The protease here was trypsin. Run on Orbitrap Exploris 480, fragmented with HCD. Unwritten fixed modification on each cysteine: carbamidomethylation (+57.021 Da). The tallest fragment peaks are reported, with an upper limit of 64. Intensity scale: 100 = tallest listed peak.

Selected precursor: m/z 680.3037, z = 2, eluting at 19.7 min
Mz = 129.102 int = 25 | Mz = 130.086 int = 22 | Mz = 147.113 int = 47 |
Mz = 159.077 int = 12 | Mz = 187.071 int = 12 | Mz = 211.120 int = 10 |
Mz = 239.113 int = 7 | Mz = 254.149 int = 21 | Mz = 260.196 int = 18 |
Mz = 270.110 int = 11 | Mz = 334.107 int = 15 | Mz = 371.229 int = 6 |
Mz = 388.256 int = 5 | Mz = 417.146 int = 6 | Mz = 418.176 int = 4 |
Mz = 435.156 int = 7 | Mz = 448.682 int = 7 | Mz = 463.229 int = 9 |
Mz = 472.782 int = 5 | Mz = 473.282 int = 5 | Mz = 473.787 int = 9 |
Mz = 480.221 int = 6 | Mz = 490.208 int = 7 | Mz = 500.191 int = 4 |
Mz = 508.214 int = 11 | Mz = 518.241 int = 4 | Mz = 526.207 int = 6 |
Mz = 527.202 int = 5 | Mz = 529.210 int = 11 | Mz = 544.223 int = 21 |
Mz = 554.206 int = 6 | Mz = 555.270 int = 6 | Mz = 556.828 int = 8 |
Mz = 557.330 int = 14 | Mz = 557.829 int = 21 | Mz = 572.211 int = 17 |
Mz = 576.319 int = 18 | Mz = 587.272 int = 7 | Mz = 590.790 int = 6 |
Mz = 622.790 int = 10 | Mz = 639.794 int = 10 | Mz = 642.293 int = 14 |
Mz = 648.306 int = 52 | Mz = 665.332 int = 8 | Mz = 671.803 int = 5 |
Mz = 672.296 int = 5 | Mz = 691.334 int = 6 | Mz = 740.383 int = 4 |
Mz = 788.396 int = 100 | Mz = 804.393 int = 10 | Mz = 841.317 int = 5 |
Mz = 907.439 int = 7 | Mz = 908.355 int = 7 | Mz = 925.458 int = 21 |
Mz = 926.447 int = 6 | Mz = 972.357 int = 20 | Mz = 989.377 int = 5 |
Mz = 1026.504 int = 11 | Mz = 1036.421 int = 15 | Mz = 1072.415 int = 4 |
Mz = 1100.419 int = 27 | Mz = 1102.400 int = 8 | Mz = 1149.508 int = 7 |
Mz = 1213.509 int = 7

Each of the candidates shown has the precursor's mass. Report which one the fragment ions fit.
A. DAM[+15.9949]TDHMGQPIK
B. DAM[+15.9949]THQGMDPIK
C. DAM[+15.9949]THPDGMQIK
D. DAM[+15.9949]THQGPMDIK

Answer: C

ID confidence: near certain
Ion assignments: 788.396 -> y(7), 648.306 -> precursor-64^2, 147.113 -> y(1), 1100.419 -> b(10), 129.102 -> y(1)-18, 130.086 -> y(1)-17, 925.458 -> y(8), 544.223 -> a(5), 972.357 -> b(9), 260.196 -> y(2), 576.319 -> y(5), 572.211 -> b(5), 334.107 -> b(3), 1036.421 -> b(10)-64, 642.293 -> internal-PDGMQI, 187.071 -> b(2), 159.077 -> a(2), 1026.504 -> y(9), 529.210 -> internal-PDGMQ, 270.110 -> b(3)-64, 508.214 -> b(5)-64, 622.790 -> y(11)^2, 211.120 -> internal-TH-28, 463.229 -> y(8)^2, 587.272 -> y(10)^2, 1213.509 -> b(11), 907.439 -> y(8)-18, 435.156 -> b(4), 908.355 -> b(9)-64, 239.113 -> internal-TH, 554.206 -> b(5)-18, 371.229 -> y(3)-17, 590.790 -> y(11)-64^2, 691.334 -> y(6), 555.270 -> y(10)-64^2, 417.146 -> b(4)-18, 388.256 -> y(3), 671.803 -> precursor-17^2, 841.317 -> b(8), 1072.415 -> a(10)